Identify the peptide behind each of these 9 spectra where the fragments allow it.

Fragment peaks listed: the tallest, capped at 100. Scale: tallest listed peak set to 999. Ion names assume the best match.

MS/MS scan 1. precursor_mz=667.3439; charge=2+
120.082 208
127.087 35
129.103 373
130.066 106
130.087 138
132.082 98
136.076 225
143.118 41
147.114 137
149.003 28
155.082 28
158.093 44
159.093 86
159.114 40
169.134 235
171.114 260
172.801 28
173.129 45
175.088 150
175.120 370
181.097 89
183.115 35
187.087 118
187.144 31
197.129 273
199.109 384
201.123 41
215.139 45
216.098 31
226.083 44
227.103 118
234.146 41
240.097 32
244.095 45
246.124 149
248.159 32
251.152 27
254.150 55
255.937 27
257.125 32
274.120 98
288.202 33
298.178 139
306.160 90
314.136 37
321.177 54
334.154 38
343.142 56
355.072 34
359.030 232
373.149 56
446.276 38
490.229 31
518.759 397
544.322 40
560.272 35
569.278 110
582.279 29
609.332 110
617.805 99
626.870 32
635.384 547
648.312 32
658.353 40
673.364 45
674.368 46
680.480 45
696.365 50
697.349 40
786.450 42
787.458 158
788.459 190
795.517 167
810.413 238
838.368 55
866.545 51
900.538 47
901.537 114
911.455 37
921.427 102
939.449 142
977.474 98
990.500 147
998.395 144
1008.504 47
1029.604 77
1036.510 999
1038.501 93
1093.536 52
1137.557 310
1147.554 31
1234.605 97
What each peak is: 136.076 imm. Y; 158.093 y1-17; 169.134 a2; 175.120 y1; 197.129 b2; 288.202 y2; 298.178 b3; 446.276 y4; 518.759 y9^2; 560.272 y10-18^2; 569.278 y10^2; 609.332 y5; 617.805 y11^2; 696.365 y6; 810.413 y7; 921.427 y8-18; 939.449 y8; 1036.510 y9; 1137.557 y10; 1234.605 y11
Rank 1: VPTPT(fo)NSYTGIR (prob. 90%)
Modifications: formylation on T5 | Bond coverage: 10 of 11

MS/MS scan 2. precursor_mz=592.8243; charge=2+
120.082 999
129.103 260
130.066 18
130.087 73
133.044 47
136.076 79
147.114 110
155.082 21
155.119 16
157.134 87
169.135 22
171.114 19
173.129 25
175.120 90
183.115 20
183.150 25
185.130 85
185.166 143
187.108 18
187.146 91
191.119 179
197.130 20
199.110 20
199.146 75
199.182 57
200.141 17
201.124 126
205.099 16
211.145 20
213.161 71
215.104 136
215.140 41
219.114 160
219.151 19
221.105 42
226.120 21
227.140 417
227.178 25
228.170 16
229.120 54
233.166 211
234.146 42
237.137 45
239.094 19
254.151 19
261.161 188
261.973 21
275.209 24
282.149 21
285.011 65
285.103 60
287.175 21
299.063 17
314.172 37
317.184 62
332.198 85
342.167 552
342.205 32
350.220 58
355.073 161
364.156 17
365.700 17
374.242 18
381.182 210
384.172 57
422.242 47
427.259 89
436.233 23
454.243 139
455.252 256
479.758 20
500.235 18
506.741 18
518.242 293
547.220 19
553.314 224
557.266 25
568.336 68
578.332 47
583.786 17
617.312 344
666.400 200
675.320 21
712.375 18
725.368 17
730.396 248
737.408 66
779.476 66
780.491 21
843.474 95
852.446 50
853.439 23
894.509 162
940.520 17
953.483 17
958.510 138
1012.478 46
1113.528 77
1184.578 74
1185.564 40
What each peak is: 129.103 y1-18; 130.087 y1-17; 147.114 y1; 199.146 a2; 227.140 b2; 234.146 y2; 314.172 a3; 317.184 y3-64; 342.167 b3; 342.205 int(DLI); 350.220 int(IVH); 364.156 y3-17; 365.700 y6^2; 381.182 y3; 384.172 int(VHM(ox)); 422.242 y7^2; 427.259 a4; 454.243 y4-64; 455.252 b4; 479.758 y8^2; 500.235 y4-18; 518.242 y4; 553.314 y5-64; 568.336 b5; 617.312 y5; 666.400 y6-64; 730.396 y6; 779.476 y7-64; 843.474 y7; 894.509 y8-64; 958.510 y8
Rank 1: (fo)-VVDLIVHM(ox)SK (prob. 85%); something unlisted (prob. 15%)
Modifications: formylation on the N-terminus and oxidation on M8 | Bond coverage: 8 of 9

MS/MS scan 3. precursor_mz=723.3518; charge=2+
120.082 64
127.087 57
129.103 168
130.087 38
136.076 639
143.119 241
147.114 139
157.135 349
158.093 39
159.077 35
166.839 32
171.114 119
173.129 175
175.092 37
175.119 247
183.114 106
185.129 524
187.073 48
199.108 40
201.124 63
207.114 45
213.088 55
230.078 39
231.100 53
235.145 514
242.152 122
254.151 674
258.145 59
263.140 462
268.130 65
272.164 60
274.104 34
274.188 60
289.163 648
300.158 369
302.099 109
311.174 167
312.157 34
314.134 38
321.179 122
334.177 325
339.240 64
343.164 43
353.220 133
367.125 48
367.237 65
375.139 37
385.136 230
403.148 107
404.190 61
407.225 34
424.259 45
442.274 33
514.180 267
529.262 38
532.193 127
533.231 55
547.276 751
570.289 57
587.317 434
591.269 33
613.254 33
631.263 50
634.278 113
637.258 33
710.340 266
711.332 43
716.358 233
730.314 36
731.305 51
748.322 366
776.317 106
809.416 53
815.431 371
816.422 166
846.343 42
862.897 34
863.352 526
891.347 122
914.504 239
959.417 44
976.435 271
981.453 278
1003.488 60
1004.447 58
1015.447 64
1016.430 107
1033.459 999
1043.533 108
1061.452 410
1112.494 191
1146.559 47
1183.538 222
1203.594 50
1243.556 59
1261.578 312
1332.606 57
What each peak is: 157.135 a2; 158.093 y1-17; 175.119 y1; 185.129 b2; 272.164 a3; 289.163 y2; 300.158 b3; 343.164 int(LDN); 404.190 y3; 533.231 y4; 634.278 y5; 730.314 y6-18; 731.305 y6-17; 748.322 y6; 863.352 y7; 959.417 y8-17; 976.435 y8; 1015.447 y9-18; 1016.430 y9-17; 1033.459 y9; 1243.556 y11-18; 1261.578 y11; 1332.606 y12
Rank 1: LAS(fo)IGLDNTEDNR (prob. 85%); something unlisted (prob. 15%)
Modifications: formylation on S3 | Bond coverage: 12 of 12

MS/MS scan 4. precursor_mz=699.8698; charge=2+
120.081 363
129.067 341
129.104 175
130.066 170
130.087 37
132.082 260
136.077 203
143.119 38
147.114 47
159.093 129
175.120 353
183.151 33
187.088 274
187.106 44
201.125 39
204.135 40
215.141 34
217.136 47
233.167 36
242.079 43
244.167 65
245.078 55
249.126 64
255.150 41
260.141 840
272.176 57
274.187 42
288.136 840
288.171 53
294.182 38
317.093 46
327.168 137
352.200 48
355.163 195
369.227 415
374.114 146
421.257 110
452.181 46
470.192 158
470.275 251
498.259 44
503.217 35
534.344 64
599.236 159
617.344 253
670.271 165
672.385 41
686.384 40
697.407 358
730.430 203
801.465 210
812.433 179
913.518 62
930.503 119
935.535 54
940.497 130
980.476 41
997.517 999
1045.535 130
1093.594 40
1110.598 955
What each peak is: 120.081 imm. F; 136.077 imm. Y; 159.093 imm. W; 175.120 y1; 260.141 a2; 274.187 y2; 288.136 b2; 421.257 y3; 534.344 y4; 697.407 y5; 812.433 y6; 940.497 y7; 980.476 y8-17; 997.517 y8; 1110.598 y9
Rank 1: TWLGQDYLFVR with an M+1 precursor (prob. 99%)
Modifications: none | Bond coverage: 9 of 10 | Source protein: Bifunctional TENA-E protein (TENA_E, Q9ASY9)

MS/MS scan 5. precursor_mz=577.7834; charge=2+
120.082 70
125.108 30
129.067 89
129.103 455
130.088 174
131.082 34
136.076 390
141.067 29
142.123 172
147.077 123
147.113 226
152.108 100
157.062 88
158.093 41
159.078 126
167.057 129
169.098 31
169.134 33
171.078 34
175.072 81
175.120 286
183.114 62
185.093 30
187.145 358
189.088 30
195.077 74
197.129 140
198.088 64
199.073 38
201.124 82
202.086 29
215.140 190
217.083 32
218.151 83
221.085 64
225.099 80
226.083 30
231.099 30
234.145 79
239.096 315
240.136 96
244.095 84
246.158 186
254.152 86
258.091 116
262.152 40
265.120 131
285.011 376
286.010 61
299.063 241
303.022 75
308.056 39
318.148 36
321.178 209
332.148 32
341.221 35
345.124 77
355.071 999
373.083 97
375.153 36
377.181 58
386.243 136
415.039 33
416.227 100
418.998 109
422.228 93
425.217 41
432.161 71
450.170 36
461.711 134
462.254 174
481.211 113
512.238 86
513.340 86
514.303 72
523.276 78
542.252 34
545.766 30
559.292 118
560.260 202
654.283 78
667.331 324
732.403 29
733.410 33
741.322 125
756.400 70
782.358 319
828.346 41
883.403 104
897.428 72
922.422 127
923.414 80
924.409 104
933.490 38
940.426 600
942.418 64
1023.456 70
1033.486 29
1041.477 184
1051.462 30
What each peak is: 129.103 y1-18; 130.088 y1-17; 147.113 y1; 187.145 a2; 197.129 b2-18; 215.140 b2; 234.145 y2; 254.152 b3-18; 321.178 y3; 375.153 int(TGTN(deam)); 422.228 y4; 461.711 y10-18^2; 512.238 y11-18^2; 523.276 y5; 667.331 y7; 782.358 y8; 883.403 y9; 922.422 y10-18; 940.426 y10; 1023.456 y11-18; 1041.477 y11
Rank 1: LTGTN(deam)GSTTSSK (prob. 99%)
Modifications: deamidation on N5 | Bond coverage: 10 of 11

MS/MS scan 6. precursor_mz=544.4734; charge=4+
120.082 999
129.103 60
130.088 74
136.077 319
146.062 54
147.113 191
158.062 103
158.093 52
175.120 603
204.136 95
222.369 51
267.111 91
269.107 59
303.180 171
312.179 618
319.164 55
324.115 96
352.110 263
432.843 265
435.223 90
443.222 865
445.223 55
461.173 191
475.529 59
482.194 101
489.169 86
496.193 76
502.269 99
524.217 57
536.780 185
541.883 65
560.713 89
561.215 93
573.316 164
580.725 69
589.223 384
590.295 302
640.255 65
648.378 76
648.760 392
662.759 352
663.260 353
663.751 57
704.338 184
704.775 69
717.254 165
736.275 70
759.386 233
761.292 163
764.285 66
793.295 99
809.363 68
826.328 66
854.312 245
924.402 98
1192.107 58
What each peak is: 120.082 imm. F; 158.093 y1-17; 175.120 y1; 267.111 int(HE); 269.107 int(MH); 312.179 y2; 324.115 a3; 352.110 b3; 443.222 y3; 461.173 a4; 489.169 b4; 496.193 b8^2; 560.713 b9^2; 561.215 b9^2 13C; 589.223 b10^2; 590.295 y4; 662.759 b11^2; 663.260 b11^2 13C; 704.338 y5; 717.254 b6; 736.275 b12^2; 793.295 b13^2; 854.312 b7
Rank 1: C(pyrocam)AHHNNHHEGFM(ox)NFMHR (prob. 70%); something unlisted (prob. 30%)

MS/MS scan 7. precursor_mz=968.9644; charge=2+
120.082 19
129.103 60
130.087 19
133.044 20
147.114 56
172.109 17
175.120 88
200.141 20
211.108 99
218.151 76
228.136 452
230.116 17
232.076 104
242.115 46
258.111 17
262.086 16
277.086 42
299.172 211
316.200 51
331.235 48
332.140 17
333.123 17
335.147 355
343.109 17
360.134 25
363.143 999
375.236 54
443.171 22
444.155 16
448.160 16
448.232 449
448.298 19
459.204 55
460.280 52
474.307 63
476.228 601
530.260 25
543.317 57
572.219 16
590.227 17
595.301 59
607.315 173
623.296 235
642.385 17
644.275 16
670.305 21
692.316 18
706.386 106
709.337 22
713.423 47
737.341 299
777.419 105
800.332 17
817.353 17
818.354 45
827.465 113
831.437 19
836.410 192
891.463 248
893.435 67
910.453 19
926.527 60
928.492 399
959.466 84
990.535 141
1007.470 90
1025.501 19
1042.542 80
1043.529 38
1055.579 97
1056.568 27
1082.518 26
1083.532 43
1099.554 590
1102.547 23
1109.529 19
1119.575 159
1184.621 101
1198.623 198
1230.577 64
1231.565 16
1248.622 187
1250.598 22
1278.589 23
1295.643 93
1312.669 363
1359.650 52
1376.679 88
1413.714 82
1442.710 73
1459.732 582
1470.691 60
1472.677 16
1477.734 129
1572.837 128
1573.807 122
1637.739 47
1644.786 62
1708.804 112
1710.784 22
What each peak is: 129.103 y1-18; 130.087 y1-17; 133.044 imm. C(cam); 147.114 y1; 200.141 a2; 211.108 b2-17; 218.151 y2; 228.136 b2; 299.172 b3; 331.235 y3; 333.123 int(AC(cam)T); 360.134 int(QAC(cam)); 459.204 b4; 460.280 y4; 543.317 y5-64; 607.315 y5; 642.385 y6-64; 670.305 b6-18; 706.386 y6; 713.423 y7-64; 777.419 y7; 800.332 b7-17; 817.353 b7; 818.354 b7 13C; 827.465 y8-64; 891.463 y8; 959.466 precursor-18^2; 990.535 y9; 1055.579 y10-64; 1102.547 y10-17; 1119.575 y10; 1184.621 y11-64; 1248.622 y11; 1359.650 y12-17; 1376.679 y12; 1459.732 y13-18; 1477.734 y13; 1637.739 y14; 1708.804 y15
Rank 1: VQAC(cam)TQEEVNAVM(ox)ELAK with an M+1 precursor (prob. 99%)
Modifications: carbamidomethylation on C4 and oxidation on M13 | Bond coverage: 15 of 16

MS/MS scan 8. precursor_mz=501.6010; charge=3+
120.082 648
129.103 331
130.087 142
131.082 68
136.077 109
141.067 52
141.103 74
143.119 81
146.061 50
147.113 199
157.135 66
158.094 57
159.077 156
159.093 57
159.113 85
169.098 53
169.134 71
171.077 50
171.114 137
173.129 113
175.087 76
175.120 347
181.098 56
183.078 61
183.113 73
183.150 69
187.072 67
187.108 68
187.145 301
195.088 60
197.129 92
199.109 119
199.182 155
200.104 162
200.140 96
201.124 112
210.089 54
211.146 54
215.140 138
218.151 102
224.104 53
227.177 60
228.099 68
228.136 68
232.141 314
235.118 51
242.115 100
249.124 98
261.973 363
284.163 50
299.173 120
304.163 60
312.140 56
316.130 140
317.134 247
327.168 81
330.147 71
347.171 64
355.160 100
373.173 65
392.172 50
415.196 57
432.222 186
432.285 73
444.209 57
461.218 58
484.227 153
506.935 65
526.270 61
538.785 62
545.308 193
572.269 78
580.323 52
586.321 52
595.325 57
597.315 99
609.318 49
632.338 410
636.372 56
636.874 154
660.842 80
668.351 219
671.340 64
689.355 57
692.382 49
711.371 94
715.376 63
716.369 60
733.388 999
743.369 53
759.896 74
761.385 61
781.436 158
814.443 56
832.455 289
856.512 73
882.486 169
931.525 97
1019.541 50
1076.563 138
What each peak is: 131.082 a2; 141.067 b2-18; 158.094 y1-17; 159.077 b2; 175.120 y1; 299.173 int(VAQ); 304.163 y2; 355.160 b4-18; 373.173 b4; 415.196 y3-17; 432.222 y3; 444.209 b5; 545.308 y4; 572.269 b6; 632.338 y5; 671.340 b7; 715.376 y6-18; 733.388 y6; 814.443 y7-18; 832.455 y7; 931.525 y8
Rank 1: ASS(fo)VAQVVTSLQER (prob. 55%); AS(fo)SVAQVVTSLQER (prob. 10%); (fo)-ASSVAQVVTSLQER (prob. 5%); something unlisted (prob. 30%)
The site of the modification is ambiguous.

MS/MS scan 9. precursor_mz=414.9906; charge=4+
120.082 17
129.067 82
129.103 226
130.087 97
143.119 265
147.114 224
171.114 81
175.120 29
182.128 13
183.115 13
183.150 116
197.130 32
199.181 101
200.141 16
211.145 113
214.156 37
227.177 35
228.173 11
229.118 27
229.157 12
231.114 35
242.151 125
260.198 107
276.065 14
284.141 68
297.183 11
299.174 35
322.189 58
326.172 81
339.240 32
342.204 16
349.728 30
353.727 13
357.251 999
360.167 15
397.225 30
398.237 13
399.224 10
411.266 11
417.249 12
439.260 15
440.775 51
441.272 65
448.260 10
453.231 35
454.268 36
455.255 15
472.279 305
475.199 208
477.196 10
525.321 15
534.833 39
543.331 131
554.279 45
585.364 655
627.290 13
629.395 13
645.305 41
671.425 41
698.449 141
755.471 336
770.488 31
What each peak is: 129.103 y1-18; 130.087 y1-17; 147.114 y1; 182.128 b2-18; 183.115 b2-17; 200.141 b2; 260.198 y2; 360.167 b3; 441.272 y7-17^2; 475.199 b4; 525.321 y4-18; 534.833 y9^2; 543.331 y4; 627.290 b6-18; 645.305 b6; 671.425 y5; 770.488 y6
Rank 1: KAC(cam)DLGLQVKPWIK with an M+1 precursor (prob. 95%)
Modifications: carbamidomethylation on C3 | Bond coverage: 10 of 13

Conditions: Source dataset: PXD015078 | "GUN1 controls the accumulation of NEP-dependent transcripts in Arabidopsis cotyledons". Sample organism: Arabidopsis thaliana. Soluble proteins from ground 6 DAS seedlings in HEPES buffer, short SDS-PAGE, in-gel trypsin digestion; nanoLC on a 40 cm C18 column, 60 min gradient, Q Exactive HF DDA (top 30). Digestion: trypsin.